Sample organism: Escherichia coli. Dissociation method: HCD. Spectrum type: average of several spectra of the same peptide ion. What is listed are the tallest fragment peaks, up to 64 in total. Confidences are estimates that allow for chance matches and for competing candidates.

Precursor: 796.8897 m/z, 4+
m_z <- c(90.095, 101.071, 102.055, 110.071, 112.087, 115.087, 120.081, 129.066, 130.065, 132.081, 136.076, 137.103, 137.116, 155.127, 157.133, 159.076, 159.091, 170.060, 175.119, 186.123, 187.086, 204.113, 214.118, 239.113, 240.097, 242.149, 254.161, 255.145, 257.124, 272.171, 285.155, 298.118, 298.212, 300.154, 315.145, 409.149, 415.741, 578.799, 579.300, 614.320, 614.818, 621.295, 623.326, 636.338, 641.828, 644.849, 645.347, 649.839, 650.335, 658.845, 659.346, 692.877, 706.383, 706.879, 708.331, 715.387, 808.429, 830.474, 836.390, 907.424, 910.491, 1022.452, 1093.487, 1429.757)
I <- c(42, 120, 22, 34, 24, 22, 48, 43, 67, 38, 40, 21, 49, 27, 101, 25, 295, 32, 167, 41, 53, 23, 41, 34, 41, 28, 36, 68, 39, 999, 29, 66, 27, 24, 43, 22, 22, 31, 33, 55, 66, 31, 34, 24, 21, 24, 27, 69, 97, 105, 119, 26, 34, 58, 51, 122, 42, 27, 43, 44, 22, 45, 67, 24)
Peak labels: 101.071 is imm. Q | 102.055 is imm. E | 112.087 is imm. R-NH3 | 120.081 is imm. F | 159.091 is imm. W | 175.119 is y1 | 242.149 is QL internal | 254.161 is y2-H2O | 255.145 is y2-NH3 | 257.124 is QQ internal | 272.171 is y2 | 300.154 is LAD internal | 315.145 is WQ internal | 621.295 is y5 | 708.331 is y6 | 830.474 is b8-CH4SO | 836.390 is y7 | 907.424 is y8 | 1022.452 is y9 | 1093.487 is y10
Match: IVM(ox)PPKPDENT(carb)AALWQQLADAQSSFDPR, medium / IVMPPKPDENT(carb)AALW(ox)QQLADAQSSFDPR, very low
The site of the modification is ambiguous.
From protein: Curved DNA-binding protein (cbpA, P36659) | Species: Escherichia coli